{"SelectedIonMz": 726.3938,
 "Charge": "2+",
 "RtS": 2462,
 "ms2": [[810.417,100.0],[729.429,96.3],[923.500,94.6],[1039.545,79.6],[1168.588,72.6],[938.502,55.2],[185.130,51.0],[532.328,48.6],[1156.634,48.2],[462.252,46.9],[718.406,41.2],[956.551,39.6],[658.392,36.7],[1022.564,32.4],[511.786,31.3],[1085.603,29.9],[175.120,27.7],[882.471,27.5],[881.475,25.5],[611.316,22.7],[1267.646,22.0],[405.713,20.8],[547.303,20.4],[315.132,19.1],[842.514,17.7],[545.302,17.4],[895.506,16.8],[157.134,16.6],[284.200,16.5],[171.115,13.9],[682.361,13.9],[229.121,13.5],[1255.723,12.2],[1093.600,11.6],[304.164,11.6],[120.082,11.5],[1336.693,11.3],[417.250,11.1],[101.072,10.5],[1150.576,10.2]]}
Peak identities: y1+ = 175.120; y4+ = 532.328; y5+ = 718.406; y6+ = 881.475; y7+ = 938.502; y8+ = 1039.545; y9+ = 1168.588; y10+ = 1267.646; b2+ = 185.130; b3+ = 284.200; y9-H2O+ = 1150.576; a2+ = 157.134; immonium F = 120.082; y6+ iso1 = 882.471
First choice: LAVETGYWPLFR
Confidence: confident
Formula: C71H102N16O17 | Monoisotopic mass: 1450.7609 Da | Error: +8.4 ppm | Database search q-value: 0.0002 | Protein: Pyruvate:ferredoxin oxidoreductase (nifJ, A0A4P6HK05) | Protein positions: 1088-1099 | Measured neutral mass: 1450.773 Da
Another precursor seems to contribute: RPEIDAQLVAENIALQLER, 3+, precursor 726.74. Ions: y2+ = 304.164; y3+ = 417.250; b5+ = 611.316; y5+ = 658.392; b6+ = 682.361; y6+ = 729.429; b7+ = 810.417; y7+ = 842.514; b8+ = 923.500; y9+ = 1085.603; y10+ = 1156.634; b12+ = 1336.693

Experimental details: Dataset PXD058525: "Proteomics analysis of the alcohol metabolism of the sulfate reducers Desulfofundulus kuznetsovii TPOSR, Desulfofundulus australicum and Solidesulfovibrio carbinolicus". The sample: material: cells; genotype: wild type; treatment: electron donor: ethanol; dose: 20 mM; medium: sulfate basal medium with cobalt and vitamin B12; time: mid-exponential phase. Peptides were generated by digestion with trypsin. Instrument: Orbitrap Exploris 480; fragmentation: HCD.